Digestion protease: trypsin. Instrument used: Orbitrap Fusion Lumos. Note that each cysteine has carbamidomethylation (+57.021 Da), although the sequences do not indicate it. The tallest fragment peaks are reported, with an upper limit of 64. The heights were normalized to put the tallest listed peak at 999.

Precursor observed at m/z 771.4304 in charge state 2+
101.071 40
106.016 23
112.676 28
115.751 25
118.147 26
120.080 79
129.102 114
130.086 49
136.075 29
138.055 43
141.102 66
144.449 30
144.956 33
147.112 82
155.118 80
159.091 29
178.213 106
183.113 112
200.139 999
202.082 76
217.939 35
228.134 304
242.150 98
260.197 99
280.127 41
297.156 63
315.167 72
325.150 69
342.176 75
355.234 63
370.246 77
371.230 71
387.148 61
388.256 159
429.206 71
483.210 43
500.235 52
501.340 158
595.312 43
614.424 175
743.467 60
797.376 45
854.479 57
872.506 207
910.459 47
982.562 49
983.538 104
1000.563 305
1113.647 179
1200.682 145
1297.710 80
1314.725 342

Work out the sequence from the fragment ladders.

Precursor neutral mass is 1540.846 Da (m/z 771.4304, charge state 2+).

We read the y series from the C-terminus, starting from water plus a proton (19.018):
y1 147.112: +128.094 = K
y2 260.197: +113.085 = L/I
y3 388.256: +128.059 = Q
y4 501.340: +113.084 = L/I
y5 614.424: +113.084 = L/I
y6 743.467: +129.043 = E
y7 872.506: +129.039 = E
y8 1000.563: +128.057 = Q
y9 1113.647: +113.084 = L/I
y10 1200.682: +87.035 = S
y11 1314.725: +114.043 = N
From the last y ion up to MH+: 227.13 = possibly A + R, or L/I + N, or Q + V

b ions in order from the N-terminus, measured from a proton (1.007):
b2 228.134: +227.127 = possibly A + R, or L/I + N, or Q + V
b3 342.176: +114.042 = N
b4 429.206: +87.030 = S

These singly charged ions give only part of the sequence: [227.127 Da]NSLQEELLQLK. Read L as L or I.

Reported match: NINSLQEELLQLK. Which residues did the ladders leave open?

227.127: NI, 227.127 by calculation
Its calculated mass is 1540.846 Da, and the precursor gives 1540.846.

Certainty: 0.99
What each peak is:
immonium Q	101.071
y(1)-H2O	129.102
y(1)-NH3	130.086
y(1)	147.112
a(2)	200.139
NS internal	202.082
b(2)	228.134
LQ internal	242.150
y(2)	260.197
INS-H2O internal	297.156
INS internal	315.167
b(3)-NH3	325.150
b(3)	342.176
LLQ internal	355.234
y(3)-H2O	370.246
y(3)-NH3	371.230
QEE internal	387.148
y(3)	388.256
b(4)	429.206
LQEE internal	500.235
y(4)	501.340
y(5)	614.424
y(6)	743.467
y(7)	872.506
y(8)-H2O	982.562
y(8)-NH3	983.538
y(8)	1000.563
y(9)	1113.647
y(10)	1200.682
y(11)-NH3	1297.710
y(11)	1314.725